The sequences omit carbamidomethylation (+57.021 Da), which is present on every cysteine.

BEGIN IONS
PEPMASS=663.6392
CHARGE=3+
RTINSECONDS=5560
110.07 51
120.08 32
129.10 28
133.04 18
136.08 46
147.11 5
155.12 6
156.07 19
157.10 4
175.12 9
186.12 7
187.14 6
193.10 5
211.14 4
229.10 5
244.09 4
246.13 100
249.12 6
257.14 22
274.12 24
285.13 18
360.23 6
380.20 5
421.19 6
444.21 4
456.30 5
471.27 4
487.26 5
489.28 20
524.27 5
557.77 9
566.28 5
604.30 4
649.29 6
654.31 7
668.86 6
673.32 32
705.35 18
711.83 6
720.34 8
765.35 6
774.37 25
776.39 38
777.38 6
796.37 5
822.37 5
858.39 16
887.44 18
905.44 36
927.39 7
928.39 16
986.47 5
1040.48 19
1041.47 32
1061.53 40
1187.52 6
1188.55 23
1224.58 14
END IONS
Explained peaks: 147.11 is y1 | 360.23 is y3 | 489.28 is y4 | 604.30 is y5 | 705.35 is y6 | 776.39 is y7 | 905.44 is y8 | 1061.53 is y10 | 1224.58 is y11 | 720.34 is y13 2+ | 858.39 is y15 2+ | 274.12 is b2 | 421.19 is b3 | 928.39 is b7 | 129.10 is y1-H2O | 471.27 is y4-H2O | 887.44 is y8-H2O | 444.21 is y8-H2O 2+ | 654.31 is y12-H2O 2+ | 711.83 is y13-NH3 2+ | 133.04 is a1 | 246.13 is a2 | 157.10 is GV internal | 244.09 is EN internal | 120.08 is F immonium | 136.08 is Y immonium
Interpretation: CLFENTYGVEATDEGRK
Certainty: 99%
Chemical formula: C84H129N23O31S
Theoretical neutral mass: 1987.8946 Da
Precursor mass error: +0.6 ppm
Intensity explained: 58%
Bond coverage: 12 of 16

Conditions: Proteins were subjected to digestion with trypsin. Instrument | Q Exactive.